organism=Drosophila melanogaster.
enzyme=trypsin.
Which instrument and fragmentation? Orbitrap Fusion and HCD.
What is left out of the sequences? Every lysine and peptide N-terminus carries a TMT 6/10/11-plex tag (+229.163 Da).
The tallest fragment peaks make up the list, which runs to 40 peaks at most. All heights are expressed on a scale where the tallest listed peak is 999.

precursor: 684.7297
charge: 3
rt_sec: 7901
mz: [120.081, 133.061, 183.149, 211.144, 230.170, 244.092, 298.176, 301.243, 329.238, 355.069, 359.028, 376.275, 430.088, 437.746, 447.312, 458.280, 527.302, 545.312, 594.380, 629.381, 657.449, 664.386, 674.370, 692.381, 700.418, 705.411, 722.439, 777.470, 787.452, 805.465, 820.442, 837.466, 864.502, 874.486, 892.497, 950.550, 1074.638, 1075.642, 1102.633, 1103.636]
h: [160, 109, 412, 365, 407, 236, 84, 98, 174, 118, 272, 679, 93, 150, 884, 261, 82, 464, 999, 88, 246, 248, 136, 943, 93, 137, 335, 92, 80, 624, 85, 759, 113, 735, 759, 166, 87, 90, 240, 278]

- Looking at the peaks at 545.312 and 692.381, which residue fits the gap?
  The observed gap, 147.069, agrees with the residue mass of phenylalanine (F), 147.068.

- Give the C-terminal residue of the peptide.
  Lysine [K].

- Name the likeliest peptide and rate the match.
  - VESFLSPLIDQFAK - 0.99

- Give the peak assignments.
  594.38: y3, 692.38: b4, 447.31: y2, 892.50: b6, 837.47: y5, 874.49: b6-H2O, 376.28: y1, 805.47: b5, 545.31: b3, 183.15: int(PL-CO), 230.17: tag ion, 211.14: int(PL), 722.44: y4, 1103.64: b8 iso1, 458.28: b2, 664.39: a4, 1102.63: b8, 244.09: int(DQ), 329.24: b1, 950.55: y6, 120.08: imm. F, 705.41: y4-NH3, 674.37: b4-H2O, 864.50: a6, 301.24: a1, 777.47: a5, 1075.64: a8 iso1, 1074.64: a8, 820.44: y5-NH3, 298.18: int(LSP), 527.30: b3-H2O, 787.45: b5-H2O

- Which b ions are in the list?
  b1, b2, b3, b4, b5, b6 and b8.

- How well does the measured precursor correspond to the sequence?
  Calculation gives m/z 684.7309, hence an error of -1.8 ppm.